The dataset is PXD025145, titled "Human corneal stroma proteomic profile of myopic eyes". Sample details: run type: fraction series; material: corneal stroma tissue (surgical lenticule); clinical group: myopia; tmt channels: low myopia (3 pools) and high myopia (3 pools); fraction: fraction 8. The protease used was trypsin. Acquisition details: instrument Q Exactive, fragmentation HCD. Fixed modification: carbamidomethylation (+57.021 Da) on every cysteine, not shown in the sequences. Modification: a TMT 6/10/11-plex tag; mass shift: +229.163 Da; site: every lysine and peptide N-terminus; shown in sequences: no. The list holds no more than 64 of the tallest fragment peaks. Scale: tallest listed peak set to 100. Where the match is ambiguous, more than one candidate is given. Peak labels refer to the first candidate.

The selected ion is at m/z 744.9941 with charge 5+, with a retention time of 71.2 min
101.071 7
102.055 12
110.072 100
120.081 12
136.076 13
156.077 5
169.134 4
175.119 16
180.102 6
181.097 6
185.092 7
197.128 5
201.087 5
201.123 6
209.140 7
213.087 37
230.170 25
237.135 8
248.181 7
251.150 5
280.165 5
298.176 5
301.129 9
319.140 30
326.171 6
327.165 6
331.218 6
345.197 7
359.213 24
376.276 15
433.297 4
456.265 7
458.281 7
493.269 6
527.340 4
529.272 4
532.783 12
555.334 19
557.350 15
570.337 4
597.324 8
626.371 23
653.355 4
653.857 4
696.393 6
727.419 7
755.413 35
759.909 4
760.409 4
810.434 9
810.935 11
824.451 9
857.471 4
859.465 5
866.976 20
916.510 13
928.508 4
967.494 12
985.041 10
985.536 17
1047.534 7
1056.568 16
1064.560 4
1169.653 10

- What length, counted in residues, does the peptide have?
  The peptide has 32 residues.

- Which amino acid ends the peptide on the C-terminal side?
  Arginine [R].

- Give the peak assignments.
  - y1 +R, 175.119
- y4 +PQE, 529.272
- y9, 1064.560
- y9^2+, 532.783
- y11^2+ +LQ, 653.355
- y13^2+ +NV, 759.909
- y14^2+ +T, 810.434
- y15^2+ +I, 866.976
- y16^2+ +V, 916.510
- y17^2+ +H, 985.041
- b1 +E, 359.213
- b2 +P, 456.265
- b3 +V, 555.334
- b4 +A, 626.371
- b5 +E, 755.413
- b7 +PD, 967.494
- y9-NH3, 1047.534
- a1, 331.218
- a3, 527.340
- a5, 727.419
- int(PV-CO), 169.134
- int(PD-CO), 185.092
- int(PV), 197.128
- int(AE), 201.087
- int(VH-CO), 209.140
- int(PD), 213.087
- int(VH), 237.135
- int(PDI), 326.171
- Imm-Q, 101.071
- Imm-E, 102.055
- Imm-H, 110.072
- cleaved tag, 230.170
- y11^2+ 13C, 653.857
- y13^2+ 13C, 760.409
- y14^2+ 13C, 810.935
- y17^2+ 13C, 985.536

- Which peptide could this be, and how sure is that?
  EPVAEPDIMATNGVVHVITNVLQPPANRPQER (strong)

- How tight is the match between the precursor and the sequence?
  The calculated m/z is 744.9997, so the error is -7.5 ppm.